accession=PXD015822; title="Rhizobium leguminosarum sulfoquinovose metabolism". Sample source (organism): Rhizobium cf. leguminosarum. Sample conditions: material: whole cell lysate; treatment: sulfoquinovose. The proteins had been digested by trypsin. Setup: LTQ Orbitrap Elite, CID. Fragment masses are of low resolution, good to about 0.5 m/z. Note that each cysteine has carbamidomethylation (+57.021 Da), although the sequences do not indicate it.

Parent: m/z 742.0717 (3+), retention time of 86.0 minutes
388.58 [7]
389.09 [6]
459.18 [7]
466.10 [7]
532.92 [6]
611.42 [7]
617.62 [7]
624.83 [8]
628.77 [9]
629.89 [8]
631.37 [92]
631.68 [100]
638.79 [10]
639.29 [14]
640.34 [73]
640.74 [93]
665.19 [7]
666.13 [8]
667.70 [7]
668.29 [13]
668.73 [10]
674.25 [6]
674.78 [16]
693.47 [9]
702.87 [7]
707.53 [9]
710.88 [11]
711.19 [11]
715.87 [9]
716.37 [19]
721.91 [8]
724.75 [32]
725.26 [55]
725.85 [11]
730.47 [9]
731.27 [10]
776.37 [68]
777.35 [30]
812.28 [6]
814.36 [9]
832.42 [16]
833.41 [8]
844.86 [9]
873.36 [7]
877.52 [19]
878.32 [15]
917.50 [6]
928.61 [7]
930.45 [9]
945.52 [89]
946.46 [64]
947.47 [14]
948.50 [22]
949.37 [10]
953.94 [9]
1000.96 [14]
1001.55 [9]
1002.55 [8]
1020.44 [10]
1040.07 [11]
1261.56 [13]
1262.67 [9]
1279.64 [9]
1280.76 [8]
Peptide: KQVIDFTIPYAATPAAFATAK (firm)
Modifications: none
Molecular formula: C105H162N24O29
Calculated monoisotopic mass: 2223.1940 Da
Precursor error: -0.3 ppm
Share of listed intensity explained: 56%
Neutral mass: 2223.193 Da
Fragment annotation:
- 631.37: y13-H2O^2
- 639.29: b11^2
- 640.74: y13^2
- 674.78: b12^2
- 715.87: b13-H2O^2
- 725.26: b13^2
- 731.27: b6
- 776.37: y8
- 777.35: y8 iso1
- 814.36: b7-H2O
- 832.42: b7
- 833.41: b7 iso1
- 844.86: b16^2
- 877.52: y9
- 917.50: a8
- 928.61: b8-NH3
- 930.45: y10-H2O
- 945.52: b8
- 946.46: b8 iso1
- 948.50: y10
- 949.37: y10 iso1
- 953.94: b18^2
- 1001.55: y11-H2O
- 1279.64: y13
- 1280.76: y13 iso1